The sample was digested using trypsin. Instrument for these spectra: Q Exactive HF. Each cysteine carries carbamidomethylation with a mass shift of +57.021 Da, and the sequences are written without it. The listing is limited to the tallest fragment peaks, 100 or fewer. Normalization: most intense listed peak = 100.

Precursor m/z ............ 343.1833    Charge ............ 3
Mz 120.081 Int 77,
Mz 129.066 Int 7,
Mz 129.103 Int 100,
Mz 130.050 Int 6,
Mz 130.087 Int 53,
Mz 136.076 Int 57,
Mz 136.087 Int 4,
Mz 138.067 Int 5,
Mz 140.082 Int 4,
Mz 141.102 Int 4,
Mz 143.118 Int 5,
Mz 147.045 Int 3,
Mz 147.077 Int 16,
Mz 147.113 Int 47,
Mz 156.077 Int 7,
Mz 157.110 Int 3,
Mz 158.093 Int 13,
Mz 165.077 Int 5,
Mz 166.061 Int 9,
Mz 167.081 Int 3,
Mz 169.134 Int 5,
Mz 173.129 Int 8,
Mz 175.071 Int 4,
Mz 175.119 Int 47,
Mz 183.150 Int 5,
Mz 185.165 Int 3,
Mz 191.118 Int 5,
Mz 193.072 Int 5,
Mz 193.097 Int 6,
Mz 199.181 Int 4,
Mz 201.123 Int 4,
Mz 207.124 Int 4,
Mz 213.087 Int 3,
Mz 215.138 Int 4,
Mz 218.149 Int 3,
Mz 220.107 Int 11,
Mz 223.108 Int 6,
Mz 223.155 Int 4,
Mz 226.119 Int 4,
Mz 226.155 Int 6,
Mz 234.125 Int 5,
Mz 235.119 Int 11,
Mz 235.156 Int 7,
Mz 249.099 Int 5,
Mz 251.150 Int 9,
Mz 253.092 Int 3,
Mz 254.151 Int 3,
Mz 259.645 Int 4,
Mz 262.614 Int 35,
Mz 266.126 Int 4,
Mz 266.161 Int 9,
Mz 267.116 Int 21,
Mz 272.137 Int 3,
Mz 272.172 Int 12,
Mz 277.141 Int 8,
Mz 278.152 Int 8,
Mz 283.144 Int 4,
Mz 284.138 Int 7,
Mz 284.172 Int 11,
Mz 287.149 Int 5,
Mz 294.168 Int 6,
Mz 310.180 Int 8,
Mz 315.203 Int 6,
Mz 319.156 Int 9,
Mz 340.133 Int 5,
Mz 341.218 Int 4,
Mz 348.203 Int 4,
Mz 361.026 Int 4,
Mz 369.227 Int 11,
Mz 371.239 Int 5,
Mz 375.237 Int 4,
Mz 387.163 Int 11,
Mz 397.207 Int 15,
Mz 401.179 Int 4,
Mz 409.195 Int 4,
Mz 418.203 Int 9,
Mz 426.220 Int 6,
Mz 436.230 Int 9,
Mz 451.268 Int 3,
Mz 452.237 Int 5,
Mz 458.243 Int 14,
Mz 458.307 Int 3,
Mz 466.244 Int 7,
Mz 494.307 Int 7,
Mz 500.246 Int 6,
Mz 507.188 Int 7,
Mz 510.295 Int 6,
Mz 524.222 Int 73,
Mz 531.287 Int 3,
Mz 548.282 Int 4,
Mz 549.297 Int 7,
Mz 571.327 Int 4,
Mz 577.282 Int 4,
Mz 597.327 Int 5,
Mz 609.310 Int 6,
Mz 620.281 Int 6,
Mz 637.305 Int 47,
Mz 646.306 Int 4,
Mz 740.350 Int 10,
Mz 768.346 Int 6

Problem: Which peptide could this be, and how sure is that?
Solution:
#1 IHRDDLMK	0.95

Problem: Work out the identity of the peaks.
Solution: y1-H2O = 129.10, y1-NH3 = 130.09, y1 = 147.11, a2 = 223.16, b2 = 251.15, y2 = 278.15, b5²⁺ = 319.16, a5 = 609.31, b5-NH3 = 620.28, b5 = 637.31